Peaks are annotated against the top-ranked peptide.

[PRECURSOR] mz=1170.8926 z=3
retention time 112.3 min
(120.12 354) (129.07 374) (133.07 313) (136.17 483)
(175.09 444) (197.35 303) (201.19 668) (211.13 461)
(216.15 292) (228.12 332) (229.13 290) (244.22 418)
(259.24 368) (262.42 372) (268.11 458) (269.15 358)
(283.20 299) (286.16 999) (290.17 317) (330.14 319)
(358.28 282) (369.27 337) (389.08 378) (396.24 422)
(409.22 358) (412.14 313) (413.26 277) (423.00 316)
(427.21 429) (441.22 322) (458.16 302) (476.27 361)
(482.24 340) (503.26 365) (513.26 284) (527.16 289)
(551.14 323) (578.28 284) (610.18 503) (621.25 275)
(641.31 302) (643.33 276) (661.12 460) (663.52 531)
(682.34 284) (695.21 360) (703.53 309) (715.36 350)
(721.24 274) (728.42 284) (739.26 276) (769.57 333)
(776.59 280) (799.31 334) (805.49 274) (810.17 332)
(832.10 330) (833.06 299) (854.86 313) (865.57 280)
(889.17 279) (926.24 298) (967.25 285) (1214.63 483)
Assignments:
175.09,y1 +R
290.17,y2 +D
476.27,y4 +GE
854.86,y15++
358.28,b3 +EVE
721.24,b6 +YLS
201.19,a2
330.14,a3
120.12,F immonium
136.17,Y immonium
Interpretation: EVEYLSFLQATLASLHSDNQNVHAGYFGEDR (probable)
Mods: none | Molecular formula: C155H228N42O52 | Theoretical neutral mass: 3509.6488 Da | Precursor error: +2.0 ppm | Bond coverage: 6 of 30 | Measured neutral mass: 3509.656 Da | Residues the ladder does not order: E1-E3, Y4-S6, F7-H16, S17-F27, G28-E29

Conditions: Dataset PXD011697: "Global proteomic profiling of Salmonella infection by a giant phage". Sample from Salmonella phage SPN3US. Recorded for this sample: material: cells; medium: M9CA medium with glucose. The peptides result from digestion with trypsin. Measurements were performed with Orbitrap Fusion Lumos as the instrument. Fragment tolerance: 0.5 m/z.